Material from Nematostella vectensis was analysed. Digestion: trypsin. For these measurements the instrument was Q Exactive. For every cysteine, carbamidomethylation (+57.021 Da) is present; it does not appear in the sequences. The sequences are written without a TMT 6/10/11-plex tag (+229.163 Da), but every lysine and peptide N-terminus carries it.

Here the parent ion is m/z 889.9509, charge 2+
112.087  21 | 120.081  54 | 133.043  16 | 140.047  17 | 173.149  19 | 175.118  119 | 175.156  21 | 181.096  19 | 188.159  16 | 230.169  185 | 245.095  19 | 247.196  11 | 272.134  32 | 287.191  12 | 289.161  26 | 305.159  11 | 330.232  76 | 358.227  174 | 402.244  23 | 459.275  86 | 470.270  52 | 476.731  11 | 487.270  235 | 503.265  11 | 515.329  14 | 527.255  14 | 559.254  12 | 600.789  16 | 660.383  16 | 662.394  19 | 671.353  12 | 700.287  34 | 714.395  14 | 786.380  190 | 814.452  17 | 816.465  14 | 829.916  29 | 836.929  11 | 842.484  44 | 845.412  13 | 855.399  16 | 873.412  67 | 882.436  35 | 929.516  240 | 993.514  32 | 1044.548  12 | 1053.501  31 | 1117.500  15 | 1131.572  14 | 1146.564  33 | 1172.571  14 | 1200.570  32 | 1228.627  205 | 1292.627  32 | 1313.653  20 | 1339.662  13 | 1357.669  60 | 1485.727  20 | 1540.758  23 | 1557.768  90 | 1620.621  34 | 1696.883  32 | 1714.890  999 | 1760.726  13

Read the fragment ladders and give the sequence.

Precursor m/z 889.9509, charge 2+, neutral mass 1777.887 Da.

y fragments, read from the C-terminus, starting with one water and one proton (19.018):
y1 175.118: +156.100 = R
y2 289.161: +114.043 = N
y3 402.244: +113.083 = L/I
y4 515.329: +113.085 = L/I
y5 662.394: +147.065 = F
y? 993.514: +331.120 = a gap, not read here
y? 1292.627: +299.113 = a gap, not read here
How far from the last y ion to MH+? 486.27 = a mass that would fit A + W, or E + Q, after taking off the terminal +229.16

The b ions, taken from the N-terminus, build up from a proton (1.007):
b1 358.227: +357.220 = Q with the terminal +229.16
b2 487.270: +129.043 = E
b4 671.353: +184.083 = a mass that would fit P + S
b5 786.380: +115.027 = D
b6 873.412: +87.032 = S
b8 1117.500: +244.088 = a mass that would fit D + E, or M(+15.99) + P

Combined: QE<184.083>DS<244.088>FLLNR. These steps give only the mass of each gap. I and L are not distinguished.

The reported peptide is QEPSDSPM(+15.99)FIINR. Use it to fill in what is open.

The gap of 184.083 is PS, calculated 184.085.
The gap of 244.088 is PM(+15.99), calculated 244.088.
Its calculated mass is 1777.887 Da, and the precursor gives 1777.887.

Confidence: 99%
Peak identities: imm R-NH3 at 112.087; imm F at 120.081; y1 at 175.118; whole tag at 230.169; y2-NH3 at 272.134; y2 at 289.161; a1 at 330.232; b1 at 358.227; y3 at 402.244; a2 at 459.275; b2 at 487.270; y4 at 515.329; y5 at 662.394; b4 at 671.353; b5 at 786.380; y7-CH4SO at 842.484; a6 at 845.412; b6-H2O at 855.399; b6 at 873.412; y8-CH4SO at 929.516; y8 at 993.514; y9-CH4SO at 1044.548; b8-CH4SO at 1053.501; b8 at 1117.500; y10-CH4SO at 1131.572; b9-CH4SO at 1200.570; y11-CH4SO at 1228.627; y11 at 1292.627; b10-CH4SO at 1313.653; y12-CH4SO at 1357.669